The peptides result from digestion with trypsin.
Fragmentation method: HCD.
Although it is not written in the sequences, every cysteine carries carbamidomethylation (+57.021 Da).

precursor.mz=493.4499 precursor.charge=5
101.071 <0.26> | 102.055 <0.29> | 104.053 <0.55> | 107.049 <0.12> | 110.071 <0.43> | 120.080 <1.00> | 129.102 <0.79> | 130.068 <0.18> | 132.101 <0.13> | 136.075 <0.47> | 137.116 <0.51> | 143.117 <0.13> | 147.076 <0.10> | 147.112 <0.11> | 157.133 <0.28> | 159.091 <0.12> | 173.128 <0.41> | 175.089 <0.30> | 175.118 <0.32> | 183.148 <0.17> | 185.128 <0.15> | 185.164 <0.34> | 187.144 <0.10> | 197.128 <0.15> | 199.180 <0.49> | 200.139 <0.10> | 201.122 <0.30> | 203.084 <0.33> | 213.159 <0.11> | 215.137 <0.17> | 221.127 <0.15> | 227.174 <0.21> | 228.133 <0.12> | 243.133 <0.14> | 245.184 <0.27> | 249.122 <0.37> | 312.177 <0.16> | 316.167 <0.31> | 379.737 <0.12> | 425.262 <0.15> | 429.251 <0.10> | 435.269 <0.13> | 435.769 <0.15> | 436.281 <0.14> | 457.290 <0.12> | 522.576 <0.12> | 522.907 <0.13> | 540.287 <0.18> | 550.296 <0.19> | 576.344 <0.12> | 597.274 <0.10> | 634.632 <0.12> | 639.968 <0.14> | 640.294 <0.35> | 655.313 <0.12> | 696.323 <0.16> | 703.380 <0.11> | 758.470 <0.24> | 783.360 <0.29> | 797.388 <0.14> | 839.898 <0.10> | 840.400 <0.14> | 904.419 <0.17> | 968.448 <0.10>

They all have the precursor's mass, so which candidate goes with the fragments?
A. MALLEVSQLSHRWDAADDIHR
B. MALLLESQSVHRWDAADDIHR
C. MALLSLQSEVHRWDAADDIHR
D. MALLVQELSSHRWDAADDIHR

D; MALLVQELSSHRWDAADDIHR. The b and y ions that match come to 10 for A, 10 for B, 10 for C and 15 for D.

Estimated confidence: 99%
Peaks accounted for: 175.118: y1, 312.177: y2, 425.262: y3, 540.287: y4, 655.313: y5, 797.388: y7, 696.323: y11²⁺, 783.360: y13²⁺, 522.576: y13³⁺, 839.898: y14²⁺, 904.419: y15²⁺, 968.448: y16²⁺, 203.084: b2, 316.167: b3, 429.251: b4, 175.089: a2, 101.071: imm. Q, 102.055: imm. E, 104.053: imm. M, 110.071: imm. H, 159.091: imm. W, 522.907: y13³⁺+i, 840.400: y14²⁺+i